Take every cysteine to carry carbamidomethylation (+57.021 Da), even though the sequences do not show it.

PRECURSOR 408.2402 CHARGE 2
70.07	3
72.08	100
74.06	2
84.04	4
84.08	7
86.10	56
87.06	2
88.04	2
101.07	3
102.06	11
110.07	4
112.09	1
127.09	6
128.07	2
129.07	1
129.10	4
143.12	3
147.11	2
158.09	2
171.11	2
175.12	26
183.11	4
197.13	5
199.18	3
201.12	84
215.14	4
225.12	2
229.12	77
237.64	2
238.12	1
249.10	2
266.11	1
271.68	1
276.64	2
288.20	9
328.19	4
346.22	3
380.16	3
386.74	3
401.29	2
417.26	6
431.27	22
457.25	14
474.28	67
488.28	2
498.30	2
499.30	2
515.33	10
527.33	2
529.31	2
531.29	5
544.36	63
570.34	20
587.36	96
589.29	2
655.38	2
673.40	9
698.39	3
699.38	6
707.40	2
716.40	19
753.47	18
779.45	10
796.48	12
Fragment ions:
* 72.08 = Imm-V
* 587.36 = y5
* 201.12 = a2
* 229.12 = b2
* 474.28 = y4
* 86.10 = Imm-L/I
* 175.12 = y1
* 570.34 = y5-NH3
* 716.40 = y6
* 457.25 = y4-NH3
* 102.06 = Imm-E
* 417.26 = y3
* 699.38 = y6-NH3
* 84.04 = Imm-E-H2O
* 101.07 = int(GA-CO)
* 143.12 = int(IG-CO)
* 698.39 = y6-H2O
* 346.22 = y2
* 237.64 = y4++
* 171.11 = int(IG)
* 158.09 = y1-NH3
* 129.07 = int(GA)
* 112.09 = Imm-R-NH3
Peptide call: VEIGAK[+43.0058]R - probable
Modifications: carbamylation on K6
Chemical formula: C34H62N12O11
Monoisotopic mass: 814.4661 Da
Precursor mass error: -0.3 ppm
Intensity explained: 71%
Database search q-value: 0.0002
Source protein: CTP synthase (pyrG, Q9HXZ4)
Residues: 161-167

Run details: Sampled organism(s): Pseudomonas aeruginosa BWHPSA046. The sample: strain: PAO1; material: total cell lysate; extract: streptavidin enrichment of desthiobiotin-clicked proteins. Proteolytic enzyme: trypsin. The instrument used was Q Exactive Plus. Fragment m/z values are singly charged equivalents where a charge could be assigned, and as recorded otherwise.